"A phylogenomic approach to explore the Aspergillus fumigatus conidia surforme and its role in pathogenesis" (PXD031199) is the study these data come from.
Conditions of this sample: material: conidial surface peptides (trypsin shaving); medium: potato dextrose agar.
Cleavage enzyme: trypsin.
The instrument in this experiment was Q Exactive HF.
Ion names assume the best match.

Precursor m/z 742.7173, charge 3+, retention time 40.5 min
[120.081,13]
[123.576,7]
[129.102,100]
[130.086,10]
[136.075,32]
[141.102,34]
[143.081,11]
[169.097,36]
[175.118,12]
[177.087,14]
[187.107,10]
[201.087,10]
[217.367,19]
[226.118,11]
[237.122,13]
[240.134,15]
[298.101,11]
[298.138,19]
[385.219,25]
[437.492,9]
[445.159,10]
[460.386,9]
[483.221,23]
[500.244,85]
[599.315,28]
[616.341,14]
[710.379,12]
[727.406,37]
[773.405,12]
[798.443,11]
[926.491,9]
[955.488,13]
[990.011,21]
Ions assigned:
177.09,y2
298.14,int PAE
385.22,b3
483.22,b4-NH3
500.24,b4
599.32,b5
710.38,b6-NH3
727.41,b6
990.01,b18²⁺
Sequence: RLDDVKPAEATERPGTLEAAS
Match confidence: 0.90
Modified residues: none | Elemental formula: C93H156N28O35 | Calculated monoisotopic mass: 2225.1288 Da | Mass error: +0.6 ppm | Explained intensity: 38% | Observed mass: 2225.130 Da | Stretches of unproven order: R1-D3, P7-E18, A20-S21